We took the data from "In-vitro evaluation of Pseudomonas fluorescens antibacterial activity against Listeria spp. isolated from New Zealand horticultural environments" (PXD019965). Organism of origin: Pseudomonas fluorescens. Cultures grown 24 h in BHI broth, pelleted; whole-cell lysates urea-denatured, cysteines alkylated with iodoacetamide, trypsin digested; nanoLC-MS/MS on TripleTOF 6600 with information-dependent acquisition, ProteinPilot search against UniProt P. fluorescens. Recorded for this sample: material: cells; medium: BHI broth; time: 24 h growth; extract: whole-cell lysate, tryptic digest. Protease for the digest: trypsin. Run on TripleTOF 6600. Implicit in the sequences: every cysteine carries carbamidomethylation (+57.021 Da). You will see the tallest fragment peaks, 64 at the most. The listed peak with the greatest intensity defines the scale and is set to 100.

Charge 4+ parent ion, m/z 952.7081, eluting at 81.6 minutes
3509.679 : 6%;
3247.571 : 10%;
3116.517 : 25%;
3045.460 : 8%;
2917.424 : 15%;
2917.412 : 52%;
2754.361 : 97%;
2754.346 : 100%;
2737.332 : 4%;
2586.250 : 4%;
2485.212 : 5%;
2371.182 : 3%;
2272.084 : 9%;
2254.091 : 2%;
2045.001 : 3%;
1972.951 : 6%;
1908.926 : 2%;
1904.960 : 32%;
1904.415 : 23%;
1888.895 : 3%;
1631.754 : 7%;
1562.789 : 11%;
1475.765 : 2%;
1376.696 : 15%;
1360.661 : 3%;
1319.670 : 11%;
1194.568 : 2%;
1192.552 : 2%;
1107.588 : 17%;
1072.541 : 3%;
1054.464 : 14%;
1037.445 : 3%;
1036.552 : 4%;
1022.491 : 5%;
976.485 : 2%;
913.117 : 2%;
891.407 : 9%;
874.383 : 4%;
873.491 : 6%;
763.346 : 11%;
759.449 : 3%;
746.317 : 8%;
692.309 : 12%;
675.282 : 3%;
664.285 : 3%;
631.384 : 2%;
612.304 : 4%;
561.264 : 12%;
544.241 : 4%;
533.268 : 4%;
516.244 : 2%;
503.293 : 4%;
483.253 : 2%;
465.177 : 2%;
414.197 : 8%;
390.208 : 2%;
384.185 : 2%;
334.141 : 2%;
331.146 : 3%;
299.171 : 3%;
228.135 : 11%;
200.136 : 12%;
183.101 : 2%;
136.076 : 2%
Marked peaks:
y3 +SQR 390.208
y4 +L 503.293
y5 +K 631.384
y6 +Q 759.449
y7 +N 873.491
y8 +Y 1036.552
y9 +A 1107.588
y11 +PD 1319.670
y12 +G 1376.696
y13 +V 1475.765
y14 +S 1562.789
y18 1972.951
y19^2 +A 1022.491
y21 +EV 2272.084
y22 +V 2371.182
y23 +N 2485.212
y24 +T 2586.250
y26 +PA 2754.346
y27 +Y 2917.412
y28 +Q 3045.460
y29 +A 3116.517
y30 +M 3247.571
y32 +DF 3509.679
b2 +NL 228.135
b3 +A 299.171
b4 +D 414.197
b5 +F 561.264
b6 +M 692.309
b7 +A 763.346
b8 +Q 891.407
b9 +Y 1054.464
y21-18 2254.091
y26-17 2737.332
b5-17 544.241
b6-17 675.282
b7-17 746.317
b8-17 874.383
b9-17 1037.445
a2 200.136
precursor^2 1904.415
internal-MAQ 331.146
internal-ADF 334.141
internal-PATN 384.185
internal-PATNV 483.253
immonium Y 136.076
Putative peptide: NLADFMAQYPATNVEVAGHTDSVGPDAYNQKLSQR (99%)
Formula: C164H251N47O56S
Monoisotopic mass: 3806.7959 Da
Stretches of unproven order: N1-L2, P10-A11, E15-V16, G18-D21, P25-D26, S33-R35